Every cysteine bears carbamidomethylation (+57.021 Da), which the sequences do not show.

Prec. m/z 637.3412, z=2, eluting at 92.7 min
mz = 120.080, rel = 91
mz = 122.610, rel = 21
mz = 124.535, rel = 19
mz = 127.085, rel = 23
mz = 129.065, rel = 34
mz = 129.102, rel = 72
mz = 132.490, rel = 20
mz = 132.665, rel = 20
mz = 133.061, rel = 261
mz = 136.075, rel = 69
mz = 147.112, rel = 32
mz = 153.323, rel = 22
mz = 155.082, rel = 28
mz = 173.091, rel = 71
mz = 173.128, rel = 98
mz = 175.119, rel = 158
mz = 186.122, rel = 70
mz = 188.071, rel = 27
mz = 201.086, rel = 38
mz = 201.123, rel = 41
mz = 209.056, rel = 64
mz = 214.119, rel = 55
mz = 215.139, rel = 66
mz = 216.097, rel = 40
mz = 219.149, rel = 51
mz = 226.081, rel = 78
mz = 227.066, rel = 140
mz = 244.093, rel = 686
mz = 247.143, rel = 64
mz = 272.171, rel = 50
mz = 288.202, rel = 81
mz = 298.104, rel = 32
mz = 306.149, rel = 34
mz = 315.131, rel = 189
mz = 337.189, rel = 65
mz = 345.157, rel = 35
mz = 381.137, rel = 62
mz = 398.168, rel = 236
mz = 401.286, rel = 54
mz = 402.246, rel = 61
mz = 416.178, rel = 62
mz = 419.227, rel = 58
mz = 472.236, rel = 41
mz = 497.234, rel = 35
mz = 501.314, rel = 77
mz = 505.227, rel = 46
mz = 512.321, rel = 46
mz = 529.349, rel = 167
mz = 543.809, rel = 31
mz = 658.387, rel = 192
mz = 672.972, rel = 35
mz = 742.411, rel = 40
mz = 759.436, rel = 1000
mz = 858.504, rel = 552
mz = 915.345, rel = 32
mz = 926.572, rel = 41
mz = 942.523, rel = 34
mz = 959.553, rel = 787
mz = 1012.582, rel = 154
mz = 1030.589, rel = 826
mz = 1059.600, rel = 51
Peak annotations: y1 +R = 175.12; y2 +L = 288.20; y3 +L = 401.29; y4 +Q = 529.35; y5 +E = 658.39; y6 +T = 759.44; y7 +V = 858.50; y8 +T = 959.55; y9 +A = 1030.59; b2 +DQ = 244.09; b3 +A = 315.13; b4 +T = 416.18; y4-NH3 = 512.32; y6-NH3 = 742.41; y8-NH3 = 942.52; y9-H2O = 1012.58; b2-H2O = 226.08; b2-NH3 = 227.07; b3-NH3 = 298.10; b4-H2O = 398.17; b5-H2O = 497.23; a2 = 216.10; AT-H2O internal = 155.08; AT internal = 173.09; TV-CO internal = 173.13; TV internal = 201.12; TEQL internal = 472.24
Candidates, best first:
1) DQATVTEQLLR [very strong]
Mods: none | Elemental formula: C53H92N16O20 | Theoretical neutral mass: 1272.6674 Da | Intensity explained: 77% | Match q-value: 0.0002 | Source protein: Dehydrodolichyl diphosphate synthase complex subunit DHDDS (DHDDS, Q86SQ9) | Residues: 273-283 | Species: Homo sapiens | Residues the ladder does not order: D1-Q2

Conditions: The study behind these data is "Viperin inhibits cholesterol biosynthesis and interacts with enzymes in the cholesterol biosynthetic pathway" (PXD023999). This one is from Homo sapiens. Sample details: strain: HEK293T; material: cells; genotype: 3x-FLAG-viperin overexpression; treatment: anti-FLAG pull-down; extract: anti-FLAG immunoprecipitation. The proteins had been digested by trypsin. Note that the data were acquired on Orbitrap Fusion with HCD fragmentation.